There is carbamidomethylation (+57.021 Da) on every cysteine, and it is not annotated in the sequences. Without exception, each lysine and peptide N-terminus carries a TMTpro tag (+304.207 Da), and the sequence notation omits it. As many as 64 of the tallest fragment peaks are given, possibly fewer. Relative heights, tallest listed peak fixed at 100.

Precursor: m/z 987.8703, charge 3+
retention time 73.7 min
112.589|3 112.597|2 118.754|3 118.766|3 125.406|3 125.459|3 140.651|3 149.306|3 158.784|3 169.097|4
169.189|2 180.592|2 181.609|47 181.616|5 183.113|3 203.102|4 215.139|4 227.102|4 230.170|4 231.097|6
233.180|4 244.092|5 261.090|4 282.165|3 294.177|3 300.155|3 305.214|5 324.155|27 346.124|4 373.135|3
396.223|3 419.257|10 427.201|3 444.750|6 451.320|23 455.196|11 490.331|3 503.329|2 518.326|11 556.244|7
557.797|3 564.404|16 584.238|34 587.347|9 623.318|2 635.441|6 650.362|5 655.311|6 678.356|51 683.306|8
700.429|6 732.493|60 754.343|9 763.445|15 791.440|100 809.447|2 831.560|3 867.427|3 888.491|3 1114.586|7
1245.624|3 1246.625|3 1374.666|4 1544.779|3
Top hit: NVCLPPEMEVALTEDQVPALK
P(correct): 99%
Not ruled out: n/a
PTMs: only the fixed ones
Elemental formula: C118[13C]14H219N27[15N]4O40S2
Monoisotopic mass: 2960.5848 Da
Precursor mass error: +1.4 ppm
Explained intensity: 74%
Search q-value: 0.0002
From protein: Microtubule-associated protein 4 (MAP4, P27816)
Measured neutral mass: 2960.589 Da
Labelled peaks: 169.097 [int PA] | 203.102 [int TE-CO] | 215.139 [int LT] | 227.102 [int PE] | 231.097 [int TE] | 244.092 [int DQ] | 261.090 [int EM] | 300.155 [int EVA] | 305.214 [whole tag] | 324.155 [int PPE] | 346.124 [int TED] | 373.135 [int EDQ] | 396.223 [int QVPA] | 419.257 [b1] | 451.320 [y1] | 455.196 [int PPEM] | 490.331 [a2] | 518.326 [b2] | 564.404 [y2] | 584.238 [int PPEME] | 635.441 [y3] | 650.362 [a3] | 678.356 [b3] | 683.306 [int PPEMEV] | 732.493 [y4] | 763.445 [a4] | 791.440 [b4] | 831.560 [y5] | 888.491 [b5] | 1114.586 [b7] | 1245.624 [b8] | 1246.625 [b8 M+1] | 1374.666 [b9] | 1544.779 [b11]

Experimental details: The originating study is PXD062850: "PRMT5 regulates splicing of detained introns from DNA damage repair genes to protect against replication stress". Species sampled: Homo sapiens. Sample details: material: Merkel cell carcinoma cells. Protease for the digest: trypsin. Mass spectrometer: Orbitrap Eclipse. Fragmentation method: HCD.